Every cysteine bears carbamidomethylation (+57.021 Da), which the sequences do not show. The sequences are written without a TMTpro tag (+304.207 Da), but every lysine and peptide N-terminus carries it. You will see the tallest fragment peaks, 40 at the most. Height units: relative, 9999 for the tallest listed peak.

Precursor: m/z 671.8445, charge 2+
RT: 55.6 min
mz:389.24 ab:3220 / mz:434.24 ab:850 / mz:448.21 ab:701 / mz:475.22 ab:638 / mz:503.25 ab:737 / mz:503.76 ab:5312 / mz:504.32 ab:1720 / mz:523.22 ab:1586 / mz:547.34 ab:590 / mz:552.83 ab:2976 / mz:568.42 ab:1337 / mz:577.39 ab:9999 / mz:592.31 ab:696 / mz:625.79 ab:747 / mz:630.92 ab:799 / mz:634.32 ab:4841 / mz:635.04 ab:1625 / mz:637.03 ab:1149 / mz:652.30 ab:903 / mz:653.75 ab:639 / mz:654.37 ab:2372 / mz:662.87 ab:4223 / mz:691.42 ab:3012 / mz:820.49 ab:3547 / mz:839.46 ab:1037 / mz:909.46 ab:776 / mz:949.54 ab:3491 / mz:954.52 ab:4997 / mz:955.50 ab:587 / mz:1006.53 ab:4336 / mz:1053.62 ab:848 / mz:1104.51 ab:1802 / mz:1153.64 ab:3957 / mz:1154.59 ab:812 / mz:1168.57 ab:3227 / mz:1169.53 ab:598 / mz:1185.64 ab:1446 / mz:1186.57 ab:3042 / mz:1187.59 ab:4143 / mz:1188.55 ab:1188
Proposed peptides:
* EIYEDVDR (confident, 99%)
Mods: only the fixed ones
Molecular formula: C52[13C]7H92N12[15N]2O21
Calculated monoisotopic mass: 1341.6737 Da
Precursor mass error: +0.6 ppm
Share of listed intensity explained: 25%
Bond coverage: 6 of 7
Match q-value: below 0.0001
Observed mass: 1341.674 Da
Ion assignments: 389.24 [y3], 434.24 [b1], 504.32 [y4], 547.34 [b2], 662.87 [precursor-18^2], 839.46 [b4], 909.46 [y7], 954.52 [b5], 955.50 [b5+i], 1053.62 [b6], 1168.57 [b7], 1169.53 [b7+i]

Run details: Sample from Streptomyces formicae. Experimental condition: material: whole-cell biomass; medium: SFM agar; time: 5 days growth. Protein cleavage by trypsin. MS2 spectra: CID, acquired on Orbitrap Eclipse. MS2 resolution: low (0.5 m/z tolerance).